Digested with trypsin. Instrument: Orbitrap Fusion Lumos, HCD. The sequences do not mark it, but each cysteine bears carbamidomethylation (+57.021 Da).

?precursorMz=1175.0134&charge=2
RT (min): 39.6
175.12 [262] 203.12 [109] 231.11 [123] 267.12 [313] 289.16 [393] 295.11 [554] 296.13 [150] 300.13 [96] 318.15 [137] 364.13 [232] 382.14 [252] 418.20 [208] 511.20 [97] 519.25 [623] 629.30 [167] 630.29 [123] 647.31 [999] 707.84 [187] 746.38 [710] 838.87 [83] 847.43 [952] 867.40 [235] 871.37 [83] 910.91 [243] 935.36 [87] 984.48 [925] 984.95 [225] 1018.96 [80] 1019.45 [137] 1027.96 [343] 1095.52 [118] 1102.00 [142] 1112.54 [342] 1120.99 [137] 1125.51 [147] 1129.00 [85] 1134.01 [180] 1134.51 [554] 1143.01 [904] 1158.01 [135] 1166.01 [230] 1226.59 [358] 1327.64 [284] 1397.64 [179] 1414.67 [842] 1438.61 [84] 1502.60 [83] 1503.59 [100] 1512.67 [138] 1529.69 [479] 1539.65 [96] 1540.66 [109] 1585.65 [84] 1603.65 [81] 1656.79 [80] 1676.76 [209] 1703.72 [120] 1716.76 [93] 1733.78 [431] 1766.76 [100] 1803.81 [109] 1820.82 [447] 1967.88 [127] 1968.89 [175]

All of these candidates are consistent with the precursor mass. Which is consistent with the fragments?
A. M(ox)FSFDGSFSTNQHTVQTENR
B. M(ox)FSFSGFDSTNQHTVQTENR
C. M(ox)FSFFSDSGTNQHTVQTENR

The answer is B. Matched b and y ion counts: 22 for A, 26 for B and 19 for C.

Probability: 99%
Peak identities:
- 175.12: y1
- 231.11: b2-CH4SO
- 267.12: a2
- 289.16: y2
- 295.11: b2
- 318.15: b3-CH4SO
- 364.13: b3-H2O
- 382.14: b3
- 418.20: y3
- 511.20: b4-H2O
- 519.25: y4
- 629.30: y5-H2O
- 630.29: y5-NH3
- 647.31: y5
- 707.84: y12++
- 746.38: y6
- 847.43: y7
- 867.40: y15++
- 871.37: b8-CH4SO
- 910.91: y16++
- 935.36: b8
- 984.48: y8
- 1018.96: y18-H2O++
- 1019.45: y18-NH3++
- 1027.96: y18++
- 1095.52: y9-NH3
- 1112.54: y9
- 1143.01: precursor-CH4SO++
- 1166.01: precursor-H2O++
- 1226.59: y10
- 1327.64: y11
- 1397.64: y12-NH3
- 1414.67: y12
- 1438.61: b13-CH4SO
- 1502.60: b13
- 1503.59: b13 13C
- 1512.67: y13-NH3
- 1529.69: y13
- 1539.65: b14-CH4SO
- 1540.66: b14-CH4SO 13C
- 1585.65: b14-H2O
- 1603.65: b14
- 1676.76: y14
- 1716.76: y15-NH3
- 1733.78: y15
- 1820.82: y16
- 1967.88: y17
- 1968.89: y17 13C